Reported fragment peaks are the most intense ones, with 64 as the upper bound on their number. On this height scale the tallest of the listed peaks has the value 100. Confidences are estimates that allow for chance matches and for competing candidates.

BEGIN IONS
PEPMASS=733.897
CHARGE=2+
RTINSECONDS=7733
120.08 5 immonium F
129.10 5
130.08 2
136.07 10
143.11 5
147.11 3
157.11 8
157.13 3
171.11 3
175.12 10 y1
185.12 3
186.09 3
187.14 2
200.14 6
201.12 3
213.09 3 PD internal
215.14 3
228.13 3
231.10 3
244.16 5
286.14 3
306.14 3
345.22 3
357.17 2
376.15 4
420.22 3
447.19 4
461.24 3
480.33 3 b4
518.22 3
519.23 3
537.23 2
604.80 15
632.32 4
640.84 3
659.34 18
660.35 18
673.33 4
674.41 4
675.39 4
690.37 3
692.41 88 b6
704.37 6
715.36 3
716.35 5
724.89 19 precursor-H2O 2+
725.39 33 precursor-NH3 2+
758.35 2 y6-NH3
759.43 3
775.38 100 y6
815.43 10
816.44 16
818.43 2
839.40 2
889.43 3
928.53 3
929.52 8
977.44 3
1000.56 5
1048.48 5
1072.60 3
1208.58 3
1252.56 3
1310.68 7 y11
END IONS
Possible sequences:
1) RPILPDPQFNNR: fairly confident
PTMs: none
Chemical formula: C65H103N21O18
Explained intensity: 51%
Precursor neutral mass: 1465.779 Da
Stretches of unproven order: P2-L4, P5-D6, P7-N11

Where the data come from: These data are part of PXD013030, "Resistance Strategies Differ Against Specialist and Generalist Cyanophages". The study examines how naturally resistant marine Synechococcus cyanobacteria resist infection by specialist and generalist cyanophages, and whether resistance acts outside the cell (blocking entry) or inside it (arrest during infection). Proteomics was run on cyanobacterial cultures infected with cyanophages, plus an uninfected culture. Recorded for this sample: organism: Synechococcus; treatment: cyanophage infection. Proteins were digested with trypsin. Instrument: Q Exactive (fragmentation by HCD).